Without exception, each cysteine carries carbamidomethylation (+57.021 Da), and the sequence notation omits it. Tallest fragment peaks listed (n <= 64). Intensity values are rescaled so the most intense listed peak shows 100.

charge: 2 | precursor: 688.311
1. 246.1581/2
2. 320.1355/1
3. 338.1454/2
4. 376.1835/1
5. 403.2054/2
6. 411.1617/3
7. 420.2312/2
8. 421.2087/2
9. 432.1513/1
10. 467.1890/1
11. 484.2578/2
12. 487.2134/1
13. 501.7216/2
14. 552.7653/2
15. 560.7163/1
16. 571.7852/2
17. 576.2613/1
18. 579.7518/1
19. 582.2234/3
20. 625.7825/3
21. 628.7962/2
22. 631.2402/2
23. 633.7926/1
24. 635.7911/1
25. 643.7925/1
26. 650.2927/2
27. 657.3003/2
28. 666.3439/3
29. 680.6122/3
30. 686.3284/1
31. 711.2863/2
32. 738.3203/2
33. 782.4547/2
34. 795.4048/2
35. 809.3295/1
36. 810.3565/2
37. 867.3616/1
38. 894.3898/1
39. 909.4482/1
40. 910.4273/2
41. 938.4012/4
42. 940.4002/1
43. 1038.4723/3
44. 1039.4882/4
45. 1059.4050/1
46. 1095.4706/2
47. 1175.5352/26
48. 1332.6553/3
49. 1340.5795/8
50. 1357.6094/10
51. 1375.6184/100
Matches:
#1 AQ[Deamidated]HEDQVEQYK (0.95)
Modified residues: deamidation on Q2
Calculated mass: 1374.6052 Da
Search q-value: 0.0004
Protein match: Prelamin-A/C (LMNA, P02545)
Residues: 250-260
Protein's organism: Homo sapiens
Observed mass: 1374.607 Da
Assignments: 666.34: y5 | 909.45: y7 | 1038.47: y8 | 1175.54: y9 | 338.15: b3 | 467.19: b4 | 582.22: b5 | 809.33: b7 | 938.40: b8 | 421.21: y3-NH3 | 579.75: y9-NH3++ | 643.79: y10-H2O++ | 320.14: b3-H2O | 1375.62: p

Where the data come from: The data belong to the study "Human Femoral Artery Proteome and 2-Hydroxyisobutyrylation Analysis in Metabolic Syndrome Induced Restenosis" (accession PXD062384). The sample is from Homo sapiens. Proteolysis was carried out with trypsin. For these measurements the instrument was timsTOF Pro. Charge deconvolution was applied to those fragments whose charge was readable.